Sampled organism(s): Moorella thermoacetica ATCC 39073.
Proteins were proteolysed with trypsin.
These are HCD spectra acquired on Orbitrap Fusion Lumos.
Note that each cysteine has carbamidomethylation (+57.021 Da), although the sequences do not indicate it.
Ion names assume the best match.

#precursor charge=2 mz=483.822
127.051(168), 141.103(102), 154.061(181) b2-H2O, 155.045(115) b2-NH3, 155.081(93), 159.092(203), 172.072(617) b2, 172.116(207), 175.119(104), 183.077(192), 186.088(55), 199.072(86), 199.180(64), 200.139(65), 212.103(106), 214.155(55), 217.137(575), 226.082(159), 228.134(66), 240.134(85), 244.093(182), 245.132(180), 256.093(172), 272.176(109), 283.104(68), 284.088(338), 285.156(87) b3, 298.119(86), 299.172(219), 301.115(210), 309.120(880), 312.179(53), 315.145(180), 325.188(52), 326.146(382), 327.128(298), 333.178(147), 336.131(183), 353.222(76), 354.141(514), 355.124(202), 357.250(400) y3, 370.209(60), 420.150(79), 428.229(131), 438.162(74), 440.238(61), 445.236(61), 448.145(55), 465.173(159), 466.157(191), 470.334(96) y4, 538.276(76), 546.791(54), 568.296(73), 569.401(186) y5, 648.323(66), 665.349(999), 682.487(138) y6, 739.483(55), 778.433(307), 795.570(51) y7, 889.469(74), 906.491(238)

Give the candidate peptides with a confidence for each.
#1 GNLLVIPIK 99%
Probably mixed in: MLLWQLPQQHR/3 at m/z 483.93, with y1 175.12, b2 245.13, y2 312.18, y3 440.24, y4 568.30, y5 665.35, y6 778.43, y7 906.49